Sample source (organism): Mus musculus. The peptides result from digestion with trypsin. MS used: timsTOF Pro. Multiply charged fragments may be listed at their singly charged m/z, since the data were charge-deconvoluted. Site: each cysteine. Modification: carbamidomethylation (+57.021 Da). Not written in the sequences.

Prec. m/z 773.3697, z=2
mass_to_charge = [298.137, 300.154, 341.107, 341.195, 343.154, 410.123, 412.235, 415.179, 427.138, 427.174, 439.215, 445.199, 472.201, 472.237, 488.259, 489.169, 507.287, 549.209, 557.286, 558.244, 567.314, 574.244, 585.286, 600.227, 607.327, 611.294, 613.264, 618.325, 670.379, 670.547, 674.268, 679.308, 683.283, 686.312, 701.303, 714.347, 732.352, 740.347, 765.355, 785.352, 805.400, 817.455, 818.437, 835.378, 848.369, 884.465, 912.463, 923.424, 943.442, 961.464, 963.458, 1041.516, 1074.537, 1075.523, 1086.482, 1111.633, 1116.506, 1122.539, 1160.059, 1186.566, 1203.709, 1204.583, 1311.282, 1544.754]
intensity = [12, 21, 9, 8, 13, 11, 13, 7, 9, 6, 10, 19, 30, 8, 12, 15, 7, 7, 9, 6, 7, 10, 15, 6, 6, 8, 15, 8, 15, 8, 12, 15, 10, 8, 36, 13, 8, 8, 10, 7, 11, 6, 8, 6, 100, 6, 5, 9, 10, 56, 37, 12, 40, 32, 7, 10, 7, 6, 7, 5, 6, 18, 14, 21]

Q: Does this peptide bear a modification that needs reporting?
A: No, none to report.

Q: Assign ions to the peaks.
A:
341.195,y3+ +GHK
412.235,y4+ +A
701.303,y6+ +EC
848.369,y7+ +F
961.464,y8+ +L
1074.537,y9+ +L
343.154,b4+
472.201,b5+ +E
585.286,b6+ +L
683.283,y6-H2O+
943.442,y8-H2O+
1186.566,y10-NH3+
679.308,y12-H2O++
1116.506,b10-H2O+
300.154,internal GEL
415.179,internal DGEL

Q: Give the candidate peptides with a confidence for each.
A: {"LGDGELLFECAGHK": "99%"}

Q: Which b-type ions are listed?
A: b4, b5 and b6.